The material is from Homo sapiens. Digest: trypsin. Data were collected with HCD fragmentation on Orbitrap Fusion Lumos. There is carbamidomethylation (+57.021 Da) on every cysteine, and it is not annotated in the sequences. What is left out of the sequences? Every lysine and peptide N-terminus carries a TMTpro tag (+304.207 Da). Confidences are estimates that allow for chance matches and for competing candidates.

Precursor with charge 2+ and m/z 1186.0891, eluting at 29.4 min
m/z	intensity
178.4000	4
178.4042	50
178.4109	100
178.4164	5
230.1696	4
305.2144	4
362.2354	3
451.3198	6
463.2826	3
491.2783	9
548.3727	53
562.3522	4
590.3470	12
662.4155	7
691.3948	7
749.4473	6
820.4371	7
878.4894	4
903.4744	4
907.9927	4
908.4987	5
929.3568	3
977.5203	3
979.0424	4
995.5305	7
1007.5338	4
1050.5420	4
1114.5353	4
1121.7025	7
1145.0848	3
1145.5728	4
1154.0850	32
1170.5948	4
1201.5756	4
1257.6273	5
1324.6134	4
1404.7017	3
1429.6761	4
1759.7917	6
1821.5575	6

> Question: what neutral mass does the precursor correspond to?
2370.164 Da = 2 × (m/z − 1.00728).

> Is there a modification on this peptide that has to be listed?
Reportable modification: yes; oxidation on M6.

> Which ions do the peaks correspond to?
305.2144 [whole tag]; 362.2354 [b1]; 451.3198 [y1]; 463.2826 [a2]; 491.2783 [b2]; 548.3727 [y2]; 562.3522 [a3]; 590.3470 [b3]; 662.4155 [y3]; 691.3948 [b4]; 749.4473 [y4]; 820.4371 [b5]; 878.4894 [y5]; 903.4744 [b6-CH4SO]; 1007.5338 [y6]; 1050.5420 [b7-CH4SO]; 1114.5353 [b7]; 1154.0850 [p-CH4SO++]; 1170.5948 [y7]; 1201.5756 [b8]; 1257.6273 [y8]; 1404.7017 [y9]; 1429.6761 [b10-CH4SO]; 1759.7917 [b13-CH4SO]

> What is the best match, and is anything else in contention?
- GEVTEM(+15.99)FSYEESNPK: 0.99

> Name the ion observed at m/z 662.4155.
It is y3 at m/z 662.4155: the last 3 residues (NPK), charge 1+.

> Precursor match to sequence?
The computed m/z is 1186.0846; the error is therefore +3.8 ppm.

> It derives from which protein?
Signal peptide peptidase (HM13, Q8TCT9), residues 338 to 352.